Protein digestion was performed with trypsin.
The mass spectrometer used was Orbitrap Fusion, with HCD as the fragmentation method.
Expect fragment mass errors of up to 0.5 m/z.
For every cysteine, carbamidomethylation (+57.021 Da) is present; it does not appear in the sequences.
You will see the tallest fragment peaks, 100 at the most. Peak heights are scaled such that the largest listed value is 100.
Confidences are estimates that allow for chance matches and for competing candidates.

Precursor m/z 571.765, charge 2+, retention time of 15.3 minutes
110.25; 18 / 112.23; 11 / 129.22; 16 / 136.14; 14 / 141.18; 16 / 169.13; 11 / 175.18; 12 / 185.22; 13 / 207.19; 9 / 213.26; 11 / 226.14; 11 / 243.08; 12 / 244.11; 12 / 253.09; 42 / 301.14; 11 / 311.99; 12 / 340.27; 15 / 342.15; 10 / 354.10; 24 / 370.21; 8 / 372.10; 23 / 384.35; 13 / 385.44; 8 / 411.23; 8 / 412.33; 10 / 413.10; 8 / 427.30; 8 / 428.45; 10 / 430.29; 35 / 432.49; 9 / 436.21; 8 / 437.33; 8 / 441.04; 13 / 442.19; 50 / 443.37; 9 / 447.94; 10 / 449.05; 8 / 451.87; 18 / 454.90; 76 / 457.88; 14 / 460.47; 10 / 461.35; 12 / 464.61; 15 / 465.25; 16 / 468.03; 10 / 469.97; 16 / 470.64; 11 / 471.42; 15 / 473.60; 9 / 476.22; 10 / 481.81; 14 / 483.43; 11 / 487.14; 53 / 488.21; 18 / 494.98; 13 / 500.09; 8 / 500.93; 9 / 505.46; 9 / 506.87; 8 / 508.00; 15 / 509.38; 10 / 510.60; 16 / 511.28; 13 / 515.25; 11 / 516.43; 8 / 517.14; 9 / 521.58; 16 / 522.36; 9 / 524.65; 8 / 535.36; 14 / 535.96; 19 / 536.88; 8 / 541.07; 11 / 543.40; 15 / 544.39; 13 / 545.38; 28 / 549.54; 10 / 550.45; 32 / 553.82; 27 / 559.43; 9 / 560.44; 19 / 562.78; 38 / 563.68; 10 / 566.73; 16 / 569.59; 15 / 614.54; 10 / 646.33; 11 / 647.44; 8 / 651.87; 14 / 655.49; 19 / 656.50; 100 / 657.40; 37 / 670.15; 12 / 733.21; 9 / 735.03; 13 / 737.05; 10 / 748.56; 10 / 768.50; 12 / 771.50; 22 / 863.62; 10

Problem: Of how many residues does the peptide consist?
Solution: Peptide length = 10 residues.

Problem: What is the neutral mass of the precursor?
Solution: Neutral mass = 2 × (m/z − 1.00728) = 1141.515 Da.

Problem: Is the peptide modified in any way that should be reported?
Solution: No modification to report.

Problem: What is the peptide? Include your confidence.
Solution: SFHDPEPSAR (99%)

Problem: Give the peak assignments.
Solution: 110.25 is immonium H, 175.18 is y1+, 207.19 is a2+, 372.10 is b3+, 430.29 is y4+, 454.90 is y8++, 487.14 is b4+, 488.21 is b4+ 13C, 559.43 is y5+, 562.78 is p-H2O++, 656.50 is y6+, 657.40 is y6+ 13C, 771.50 is y7+

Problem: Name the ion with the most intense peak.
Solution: The ion at m/z 656.50 is y6+, corresponding to the last 6 residues (PEPSAR), charge 1+.

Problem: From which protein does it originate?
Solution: Class II glutamine amidotransferase (KEC54_25645, A0AAX3WEA4), residues 48 to 57; number of other genes with the same peptide: 1.